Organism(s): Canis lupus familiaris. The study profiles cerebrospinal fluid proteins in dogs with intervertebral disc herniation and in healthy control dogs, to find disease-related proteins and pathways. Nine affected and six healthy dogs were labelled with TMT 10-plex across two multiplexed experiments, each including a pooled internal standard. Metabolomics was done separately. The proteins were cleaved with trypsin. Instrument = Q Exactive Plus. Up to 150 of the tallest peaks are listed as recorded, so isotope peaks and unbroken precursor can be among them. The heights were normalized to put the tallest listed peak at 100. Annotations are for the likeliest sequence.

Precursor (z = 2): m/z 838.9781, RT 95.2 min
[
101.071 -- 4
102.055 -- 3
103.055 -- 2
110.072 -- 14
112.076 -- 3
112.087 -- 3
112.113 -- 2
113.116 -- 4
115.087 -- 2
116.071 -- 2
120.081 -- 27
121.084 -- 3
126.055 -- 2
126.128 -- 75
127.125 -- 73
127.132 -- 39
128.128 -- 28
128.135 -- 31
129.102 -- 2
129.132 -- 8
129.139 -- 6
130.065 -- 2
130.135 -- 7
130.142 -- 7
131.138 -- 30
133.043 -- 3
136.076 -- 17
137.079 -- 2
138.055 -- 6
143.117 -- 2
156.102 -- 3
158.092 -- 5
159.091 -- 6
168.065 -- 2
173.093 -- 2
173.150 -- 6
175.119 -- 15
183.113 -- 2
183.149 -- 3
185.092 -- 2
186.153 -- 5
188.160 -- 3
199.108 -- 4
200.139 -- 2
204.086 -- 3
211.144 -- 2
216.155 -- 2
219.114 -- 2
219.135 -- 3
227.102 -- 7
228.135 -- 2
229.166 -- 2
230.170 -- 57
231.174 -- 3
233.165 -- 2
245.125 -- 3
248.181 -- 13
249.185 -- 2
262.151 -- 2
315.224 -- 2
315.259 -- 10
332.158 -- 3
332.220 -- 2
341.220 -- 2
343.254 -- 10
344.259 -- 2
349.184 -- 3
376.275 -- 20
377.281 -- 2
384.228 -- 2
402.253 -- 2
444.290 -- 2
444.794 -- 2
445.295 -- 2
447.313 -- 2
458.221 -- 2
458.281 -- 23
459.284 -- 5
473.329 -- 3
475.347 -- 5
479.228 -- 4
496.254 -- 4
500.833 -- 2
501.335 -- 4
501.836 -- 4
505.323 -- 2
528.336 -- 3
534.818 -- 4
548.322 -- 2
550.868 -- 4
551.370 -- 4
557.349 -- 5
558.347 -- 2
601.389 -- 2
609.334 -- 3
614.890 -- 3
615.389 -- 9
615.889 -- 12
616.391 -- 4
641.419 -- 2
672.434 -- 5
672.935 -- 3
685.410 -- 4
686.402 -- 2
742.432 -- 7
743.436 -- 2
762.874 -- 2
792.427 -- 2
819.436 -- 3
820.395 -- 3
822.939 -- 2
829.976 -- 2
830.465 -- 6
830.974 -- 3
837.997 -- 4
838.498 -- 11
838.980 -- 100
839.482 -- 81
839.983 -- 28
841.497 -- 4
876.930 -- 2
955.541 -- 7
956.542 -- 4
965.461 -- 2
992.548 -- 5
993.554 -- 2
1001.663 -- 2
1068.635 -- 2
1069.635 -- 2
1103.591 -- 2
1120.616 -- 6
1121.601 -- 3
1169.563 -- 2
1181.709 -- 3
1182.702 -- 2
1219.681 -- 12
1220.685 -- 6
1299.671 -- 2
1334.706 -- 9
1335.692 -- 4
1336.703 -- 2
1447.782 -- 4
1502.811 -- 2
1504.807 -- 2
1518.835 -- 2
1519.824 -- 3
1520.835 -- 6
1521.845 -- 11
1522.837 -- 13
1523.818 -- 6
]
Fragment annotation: y1 175.119 | y2 262.151 | y3 349.184 | y4 496.254 | y5 609.334 | y9 992.548 | y10 1120.616 | y11 1219.681 | y12 1334.706 | b1 343.254 | b2 458.281 | b3 557.349 | b4 685.410 | b5 742.432 | b6 841.497 | b7 955.541 | b8 1068.635 | b9 1181.709 | y1-NH3 158.092 | y2-NH3 245.125 | y3-NH3 332.158 | y4-NH3 479.228 | y7-NH3 819.436 | y10-NH3 1103.591 | a1 315.259 | p-H2O²⁺ 829.976 | p-NH3²⁺ 830.465 | p²⁺ 838.980 | internal-NLL 341.220 | immonium Q 101.071 | immonium R-NH3 112.087 | immonium F 120.081 | tag ion 230.170 | reporter 126.128 | reporter 127.125 | reporter 127.132 | reporter 128.128 | reporter 128.135 | reporter 129.132 | reporter 129.139 | reporter 130.135 | reporter 130.142 | reporter 131.138 | immonium F iso1 121.084 | tag ion iso1 231.174 | b1 iso1 344.259 | b2 iso1 459.284 | b3 iso1 558.347 | b5 iso1 743.436 | p-NH3²⁺ iso1 830.974 | p²⁺ iso1 839.482 | p²⁺ iso2 839.983 | b7 iso1 956.542 | y9 iso1 993.554 | b8 iso1 1069.635 | b9 iso1 1182.702 | y11 iso1 1220.685
Proposed peptides: {"(+229.16)-IDVQGVNLLFSSR": "almost certain"}
Elemental formula: C72[13C]4H126N19[15N]O22
Theoretical neutral mass: 1675.9460 Da
Share of listed intensity explained: 69%